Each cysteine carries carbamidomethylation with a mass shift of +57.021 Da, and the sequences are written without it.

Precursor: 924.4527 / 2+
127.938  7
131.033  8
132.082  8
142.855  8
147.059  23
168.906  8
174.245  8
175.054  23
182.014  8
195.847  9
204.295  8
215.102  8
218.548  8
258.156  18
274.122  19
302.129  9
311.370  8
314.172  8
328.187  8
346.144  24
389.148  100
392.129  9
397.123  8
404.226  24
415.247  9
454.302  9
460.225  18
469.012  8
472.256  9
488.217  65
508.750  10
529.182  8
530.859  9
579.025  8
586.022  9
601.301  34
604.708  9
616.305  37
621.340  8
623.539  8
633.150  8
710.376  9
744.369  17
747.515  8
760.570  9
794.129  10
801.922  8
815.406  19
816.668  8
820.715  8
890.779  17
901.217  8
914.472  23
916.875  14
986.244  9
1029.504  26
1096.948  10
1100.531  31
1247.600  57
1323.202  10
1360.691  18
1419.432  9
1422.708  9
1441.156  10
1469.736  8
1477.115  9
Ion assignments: y(3)+ (404.226), y(5)+ (616.305), y(6)+ (744.369), y(7)+ (815.406), y(8)+ (914.472), y(9)+ (1029.504), y(10)+ (1100.531), y(11)+ (1247.600), y(12)+ (1360.691), b(1)+ (175.054), b(2)+ (274.122), b(3)+ (389.148), b(4)+ (488.217), b(5)+ (601.301), y(2)-H2O+ (258.156), a(1)+ (147.059), a(4)+ (460.225), int. VD (215.102), int. VDV (314.172), int. DVI (328.187)
Peptide: (carb)-MVDVIFADVAQPDQTR, probability 0.99
PTMs: carbamylation on the N-terminus; Elemental formula: C79H126N22O27S; Calculated monoisotopic mass: 1846.8883 Da; Error: +1.4 ppm; Bond coverage: 12 of 15; Source protein: rRNA 2'-O-methyltransferase fibrillarin (FBL, P22087); Position in protein: 229-244; Order not fixed by the main ion series: P12-D13, Q14-R16

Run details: Taxon: Homo sapiens. MS2 fragmentation method: HCD.